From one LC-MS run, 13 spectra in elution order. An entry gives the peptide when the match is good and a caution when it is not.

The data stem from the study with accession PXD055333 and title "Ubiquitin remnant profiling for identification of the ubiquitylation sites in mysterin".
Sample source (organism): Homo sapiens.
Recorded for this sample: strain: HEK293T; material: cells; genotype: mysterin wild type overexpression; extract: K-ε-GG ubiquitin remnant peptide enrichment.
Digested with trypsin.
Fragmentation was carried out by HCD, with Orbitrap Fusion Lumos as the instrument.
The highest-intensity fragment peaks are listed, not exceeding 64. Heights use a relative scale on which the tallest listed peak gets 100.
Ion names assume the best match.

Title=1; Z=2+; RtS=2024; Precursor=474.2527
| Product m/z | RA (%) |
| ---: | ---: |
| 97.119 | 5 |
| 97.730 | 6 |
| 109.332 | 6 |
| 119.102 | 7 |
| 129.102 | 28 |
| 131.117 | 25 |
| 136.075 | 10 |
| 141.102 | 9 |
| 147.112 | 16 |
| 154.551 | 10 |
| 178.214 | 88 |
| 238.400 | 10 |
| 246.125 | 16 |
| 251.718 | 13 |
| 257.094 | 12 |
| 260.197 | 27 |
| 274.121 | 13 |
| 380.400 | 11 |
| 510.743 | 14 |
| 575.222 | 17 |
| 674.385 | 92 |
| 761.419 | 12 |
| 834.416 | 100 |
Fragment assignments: 147.112 y1 | 260.197 y2 | 674.385 y5 | 834.416 y6 | 274.121 b2 | 129.102 y1-H2O | 246.125 a2 | 575.222 int C[Carbamidomethyl]GK[GG]D
Likeliest peptide: IC[Carbamidomethyl]GK[GG]DLK - good, 85% or something unlisted - speculative, 15%
Mods: carbamidomethylation on C2 and a diglycine remnant of ubiquitin on K4
Calculated mass: 946.4906 Da
From protein: Transcriptional repressor NF-X1 (NFX1, Q12986)
Residues whose order the peaks leave open: G3-D5

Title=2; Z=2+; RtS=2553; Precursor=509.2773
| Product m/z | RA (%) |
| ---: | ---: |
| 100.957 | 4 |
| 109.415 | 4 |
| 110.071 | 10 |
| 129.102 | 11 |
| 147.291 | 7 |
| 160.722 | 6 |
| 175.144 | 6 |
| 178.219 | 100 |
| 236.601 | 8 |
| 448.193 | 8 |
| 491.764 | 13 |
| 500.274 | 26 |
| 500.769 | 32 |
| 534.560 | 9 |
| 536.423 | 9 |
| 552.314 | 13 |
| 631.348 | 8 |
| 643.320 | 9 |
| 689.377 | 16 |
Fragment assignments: none made
Likeliest peptide: no confident match

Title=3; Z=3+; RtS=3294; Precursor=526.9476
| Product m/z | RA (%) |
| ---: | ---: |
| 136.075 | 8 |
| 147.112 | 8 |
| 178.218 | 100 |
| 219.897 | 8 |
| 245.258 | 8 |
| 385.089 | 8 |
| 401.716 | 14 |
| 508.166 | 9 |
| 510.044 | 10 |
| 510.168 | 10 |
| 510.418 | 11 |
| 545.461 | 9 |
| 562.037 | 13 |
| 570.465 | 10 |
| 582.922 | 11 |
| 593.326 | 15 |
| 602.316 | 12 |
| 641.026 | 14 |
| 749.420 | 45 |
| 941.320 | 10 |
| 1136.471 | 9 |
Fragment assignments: 147.112 y1 | 593.326 y5 | 749.420 y7 | 136.075 immonium Y
Likeliest peptide: HYK[GG]STVGVDFALK - fair, 75% or something unlisted - speculative, 25%

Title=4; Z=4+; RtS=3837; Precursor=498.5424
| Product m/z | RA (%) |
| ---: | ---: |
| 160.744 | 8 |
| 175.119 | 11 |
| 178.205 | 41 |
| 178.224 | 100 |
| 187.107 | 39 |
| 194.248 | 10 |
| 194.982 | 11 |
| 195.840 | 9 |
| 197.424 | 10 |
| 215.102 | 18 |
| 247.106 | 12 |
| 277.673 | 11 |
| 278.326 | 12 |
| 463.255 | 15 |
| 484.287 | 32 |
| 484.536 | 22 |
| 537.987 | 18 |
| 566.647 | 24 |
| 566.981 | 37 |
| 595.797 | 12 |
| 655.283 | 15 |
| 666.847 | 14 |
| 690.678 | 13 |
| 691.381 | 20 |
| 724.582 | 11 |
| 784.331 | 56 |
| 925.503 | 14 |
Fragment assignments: 175.119 y1 | 925.503 y8 | 463.255 y8²⁺ | 537.987 y14³⁺
Likeliest peptide: K[GG]HPLHLLIPHGAFQIR - tentative, 60% or something unlisted - tentative, 40%

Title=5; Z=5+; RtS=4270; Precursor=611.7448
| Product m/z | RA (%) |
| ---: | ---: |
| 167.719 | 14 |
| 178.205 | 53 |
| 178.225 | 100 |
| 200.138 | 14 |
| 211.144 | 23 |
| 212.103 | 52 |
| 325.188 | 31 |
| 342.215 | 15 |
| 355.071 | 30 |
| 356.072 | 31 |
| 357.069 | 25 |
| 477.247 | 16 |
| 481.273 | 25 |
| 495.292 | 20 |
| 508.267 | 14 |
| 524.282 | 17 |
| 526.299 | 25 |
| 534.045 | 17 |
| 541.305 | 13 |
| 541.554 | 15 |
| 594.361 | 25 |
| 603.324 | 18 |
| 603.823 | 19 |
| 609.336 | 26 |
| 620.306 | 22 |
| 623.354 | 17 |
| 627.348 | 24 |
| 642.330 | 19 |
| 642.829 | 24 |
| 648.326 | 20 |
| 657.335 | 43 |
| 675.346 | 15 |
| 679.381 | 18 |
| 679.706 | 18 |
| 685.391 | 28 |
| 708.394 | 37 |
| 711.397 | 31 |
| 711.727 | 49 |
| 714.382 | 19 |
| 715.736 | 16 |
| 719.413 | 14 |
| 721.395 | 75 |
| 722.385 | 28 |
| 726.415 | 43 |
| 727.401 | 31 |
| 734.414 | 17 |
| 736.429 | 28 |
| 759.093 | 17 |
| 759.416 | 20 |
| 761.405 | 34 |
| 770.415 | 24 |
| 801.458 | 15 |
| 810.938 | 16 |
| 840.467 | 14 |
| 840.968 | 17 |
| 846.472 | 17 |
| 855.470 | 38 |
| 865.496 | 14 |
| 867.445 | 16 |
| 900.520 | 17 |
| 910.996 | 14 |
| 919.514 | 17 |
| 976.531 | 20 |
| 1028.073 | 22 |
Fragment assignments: none made
Likeliest peptide: unassigned

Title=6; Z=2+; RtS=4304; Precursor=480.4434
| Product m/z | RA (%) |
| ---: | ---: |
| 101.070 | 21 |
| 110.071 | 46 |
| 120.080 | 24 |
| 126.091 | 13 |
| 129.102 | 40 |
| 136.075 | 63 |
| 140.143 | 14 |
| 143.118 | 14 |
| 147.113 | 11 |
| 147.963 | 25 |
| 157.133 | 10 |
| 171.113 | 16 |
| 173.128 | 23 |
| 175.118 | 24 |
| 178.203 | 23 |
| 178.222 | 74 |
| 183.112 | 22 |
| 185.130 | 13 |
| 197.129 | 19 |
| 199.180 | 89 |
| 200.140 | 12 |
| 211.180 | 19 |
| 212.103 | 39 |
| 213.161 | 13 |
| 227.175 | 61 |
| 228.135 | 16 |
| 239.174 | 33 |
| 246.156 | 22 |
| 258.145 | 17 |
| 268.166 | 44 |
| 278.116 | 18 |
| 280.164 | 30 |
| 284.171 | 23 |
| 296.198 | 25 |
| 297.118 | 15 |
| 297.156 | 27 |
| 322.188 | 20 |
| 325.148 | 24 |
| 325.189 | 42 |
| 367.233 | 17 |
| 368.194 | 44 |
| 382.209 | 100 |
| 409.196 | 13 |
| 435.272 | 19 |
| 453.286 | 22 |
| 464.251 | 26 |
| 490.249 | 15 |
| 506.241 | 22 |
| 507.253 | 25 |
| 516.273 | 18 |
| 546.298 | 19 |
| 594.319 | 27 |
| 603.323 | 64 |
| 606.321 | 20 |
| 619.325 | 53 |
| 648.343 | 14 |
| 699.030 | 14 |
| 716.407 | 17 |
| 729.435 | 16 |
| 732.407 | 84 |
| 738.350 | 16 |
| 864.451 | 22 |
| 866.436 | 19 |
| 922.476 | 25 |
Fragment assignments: none made
Likeliest peptide: no reliable match

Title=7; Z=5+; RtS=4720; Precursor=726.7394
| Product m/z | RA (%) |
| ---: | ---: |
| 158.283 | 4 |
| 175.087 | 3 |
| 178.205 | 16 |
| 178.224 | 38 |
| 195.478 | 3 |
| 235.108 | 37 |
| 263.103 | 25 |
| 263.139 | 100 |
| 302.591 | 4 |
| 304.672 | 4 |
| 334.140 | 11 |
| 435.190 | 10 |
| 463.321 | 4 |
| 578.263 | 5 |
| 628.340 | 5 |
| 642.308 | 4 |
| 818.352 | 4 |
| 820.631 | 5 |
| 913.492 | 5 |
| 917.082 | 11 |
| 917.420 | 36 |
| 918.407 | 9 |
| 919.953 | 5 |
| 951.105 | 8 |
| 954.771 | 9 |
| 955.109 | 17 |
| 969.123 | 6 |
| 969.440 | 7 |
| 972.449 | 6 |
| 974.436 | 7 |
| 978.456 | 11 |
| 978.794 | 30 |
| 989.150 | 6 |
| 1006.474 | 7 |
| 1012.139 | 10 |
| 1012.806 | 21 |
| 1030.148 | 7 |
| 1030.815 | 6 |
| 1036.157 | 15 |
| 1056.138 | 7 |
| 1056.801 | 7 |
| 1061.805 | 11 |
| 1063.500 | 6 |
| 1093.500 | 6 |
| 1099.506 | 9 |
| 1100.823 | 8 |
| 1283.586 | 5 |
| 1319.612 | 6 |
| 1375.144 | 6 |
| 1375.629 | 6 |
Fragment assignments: none made
Likeliest peptide: unassigned

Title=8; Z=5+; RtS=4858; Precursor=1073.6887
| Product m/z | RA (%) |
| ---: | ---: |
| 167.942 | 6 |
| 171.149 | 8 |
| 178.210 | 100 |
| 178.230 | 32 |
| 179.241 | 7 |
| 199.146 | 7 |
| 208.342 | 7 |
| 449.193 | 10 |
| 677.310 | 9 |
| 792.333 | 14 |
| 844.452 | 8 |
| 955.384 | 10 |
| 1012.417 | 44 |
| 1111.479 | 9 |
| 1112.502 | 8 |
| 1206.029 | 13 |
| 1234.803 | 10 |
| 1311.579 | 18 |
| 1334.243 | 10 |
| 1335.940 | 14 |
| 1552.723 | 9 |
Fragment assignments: none made
Likeliest peptide: unidentified

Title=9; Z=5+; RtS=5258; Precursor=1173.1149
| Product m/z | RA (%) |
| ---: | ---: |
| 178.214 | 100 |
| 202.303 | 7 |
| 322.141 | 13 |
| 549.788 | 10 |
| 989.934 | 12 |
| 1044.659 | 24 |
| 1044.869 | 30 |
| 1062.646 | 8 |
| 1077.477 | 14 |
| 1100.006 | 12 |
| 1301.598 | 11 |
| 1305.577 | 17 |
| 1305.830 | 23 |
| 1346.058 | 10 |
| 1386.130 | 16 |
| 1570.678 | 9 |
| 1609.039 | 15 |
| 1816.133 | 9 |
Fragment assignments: none made
Likeliest peptide: none found

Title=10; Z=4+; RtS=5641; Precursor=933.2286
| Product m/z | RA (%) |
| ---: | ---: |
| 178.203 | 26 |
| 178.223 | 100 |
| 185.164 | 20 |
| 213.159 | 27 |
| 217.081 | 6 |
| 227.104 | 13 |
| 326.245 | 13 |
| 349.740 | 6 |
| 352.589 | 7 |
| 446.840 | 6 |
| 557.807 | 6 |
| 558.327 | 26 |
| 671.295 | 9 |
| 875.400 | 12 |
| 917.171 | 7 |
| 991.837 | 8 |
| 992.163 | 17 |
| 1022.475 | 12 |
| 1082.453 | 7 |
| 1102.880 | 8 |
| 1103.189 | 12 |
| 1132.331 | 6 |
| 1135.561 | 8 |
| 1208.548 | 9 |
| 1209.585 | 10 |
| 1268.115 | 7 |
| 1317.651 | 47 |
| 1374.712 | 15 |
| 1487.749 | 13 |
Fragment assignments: none made
Likeliest peptide: not identified

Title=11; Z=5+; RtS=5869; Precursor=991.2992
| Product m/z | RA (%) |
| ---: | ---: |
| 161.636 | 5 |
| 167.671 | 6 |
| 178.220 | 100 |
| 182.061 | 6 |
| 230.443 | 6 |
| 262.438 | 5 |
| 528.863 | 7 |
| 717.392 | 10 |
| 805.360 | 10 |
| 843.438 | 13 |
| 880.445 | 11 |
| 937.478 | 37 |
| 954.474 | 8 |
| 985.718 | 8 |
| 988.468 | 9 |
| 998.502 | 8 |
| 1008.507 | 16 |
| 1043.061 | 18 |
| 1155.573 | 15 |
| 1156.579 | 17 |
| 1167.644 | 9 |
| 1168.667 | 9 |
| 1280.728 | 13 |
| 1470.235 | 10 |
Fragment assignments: none made
Likeliest peptide: none found

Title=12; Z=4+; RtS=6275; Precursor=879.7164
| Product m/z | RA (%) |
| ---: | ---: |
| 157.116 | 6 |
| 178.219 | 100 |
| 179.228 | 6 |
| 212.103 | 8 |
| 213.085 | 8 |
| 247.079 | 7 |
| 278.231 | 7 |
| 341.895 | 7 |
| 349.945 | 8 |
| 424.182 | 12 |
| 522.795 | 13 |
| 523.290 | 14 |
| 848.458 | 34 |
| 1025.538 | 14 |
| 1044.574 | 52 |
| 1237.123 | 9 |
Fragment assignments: 848.458 y7 | 1044.574 y9 | 522.795 y9²⁺ | 247.079 b2 | 424.182 int PNPD
Likeliest peptide: MDVANLAK[GG]VFGPTIVAHAVPNPDPVTMLQDIK - tentative, 60% or something unlisted - tentative, 40%

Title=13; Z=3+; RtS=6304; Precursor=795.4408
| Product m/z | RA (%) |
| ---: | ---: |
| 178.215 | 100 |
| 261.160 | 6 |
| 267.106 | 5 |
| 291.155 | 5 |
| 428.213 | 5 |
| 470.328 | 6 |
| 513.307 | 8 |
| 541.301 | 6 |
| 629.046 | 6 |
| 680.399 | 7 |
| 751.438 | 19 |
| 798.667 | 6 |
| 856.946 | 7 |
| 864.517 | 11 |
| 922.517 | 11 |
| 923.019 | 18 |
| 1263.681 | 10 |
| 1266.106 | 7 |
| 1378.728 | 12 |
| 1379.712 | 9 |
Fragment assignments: none made
Likeliest peptide: unknown